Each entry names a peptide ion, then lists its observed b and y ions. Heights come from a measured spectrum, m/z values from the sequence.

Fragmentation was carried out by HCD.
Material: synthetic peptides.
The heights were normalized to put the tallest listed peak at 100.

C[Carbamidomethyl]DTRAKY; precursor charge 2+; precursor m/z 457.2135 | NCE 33
182.081 77 y1
267.110 4 b4++
276.065 32 b2
310.176 9 y2
319.685 21 y5++
366.677 34 b6++
377.113 7 b3
377.198 4 y6++
381.213 4 y3
533.214 31 b4
537.314 12 y4
604.251 34 b5
638.362 100 y5
732.346 61 b6
753.389 65 y6

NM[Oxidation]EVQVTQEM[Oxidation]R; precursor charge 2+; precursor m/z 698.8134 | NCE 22
175.119 8 y1
262.086 56 b2
322.154 12 y2
391.128 48 b3
451.197 20 y3
490.197 72 b4
579.255 28 y4
618.255 24 b5
641.792 12 y10++
680.303 92 y5
717.324 48 b6
779.372 52 y6
818.371 12 b7
907.430 100 y7
946.430 8 b8
1006.499 32 y8
1135.541 44 y9

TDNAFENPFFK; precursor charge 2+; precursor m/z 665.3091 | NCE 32
147.113 22 y1
217.082 67 b2
294.181 38 y2
331.125 48 b3
402.162 28 b4
441.250 11 y3
538.302 100 y4
652.345 41 y5
781.388 63 y6
928.456 85 y7
999.493 37 y8
1113.536 23 y9

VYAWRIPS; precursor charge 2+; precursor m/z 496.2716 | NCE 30
106.050 3 y1
203.103 14 y2
263.139 21 b2
334.176 4 b3
446.737 2 y7++
472.288 6 y4
658.367 27 y5
676.357 7 b5
729.404 100 y6
789.441 6 b6
892.468 23 y7

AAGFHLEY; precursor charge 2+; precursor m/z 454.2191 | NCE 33
143.081 99 b2
182.081 100 y1
200.103 6 b3
424.208 2 y3
484.230 23 b5
561.267 55 y4
597.314 26 b6
708.335 13 y5
726.357 30 b7
765.357 91 y6
836.394 58 y7

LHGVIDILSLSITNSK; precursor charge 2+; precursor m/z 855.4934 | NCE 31
147.113 15 y1
234.145 13 y2
251.150 100 b2
308.172 40 b3
348.188 12 y3
407.240 43 b4
449.235 22 y4
520.324 18 b5
635.351 11 b6
649.352 25 y6
748.435 20 b7
762.436 17 y7
798.951 24 y15++
849.468 24 y8
861.519 13 b8
948.551 10 b9
962.552 22 y9
1075.636 21 y10
1190.663 29 y11
1303.747 26 y12
1459.837 41 y14

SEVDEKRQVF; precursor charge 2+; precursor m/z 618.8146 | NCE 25
166.086 4 y1
217.082 59 b2
265.155 3 y2
316.150 14 b3
393.213 2 y3
403.730 10 y6++
431.177 11 b4
461.243 16 y7++
486.741 14 b8++
510.777 83 y8++
536.275 100 b9++
549.314 18 y4
560.220 8 b5
575.299 9 y9++
677.409 23 y5
806.452 24 y6
844.416 6 b7
921.479 43 y7
972.474 4 b8
1020.547 25 y8
1071.543 2 b9

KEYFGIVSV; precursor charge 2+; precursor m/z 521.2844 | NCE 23
118.086 17 y1
205.118 99 y2
258.145 1 b2
304.187 13 y3
369.695 2 b6++
419.229 8 b7++
421.208 4 b3
462.745 16 b8++
474.292 1 y5
568.277 6 b4
621.361 2 y6
625.298 6 b5
738.382 56 b6
837.451 100 b7
924.483 25 b8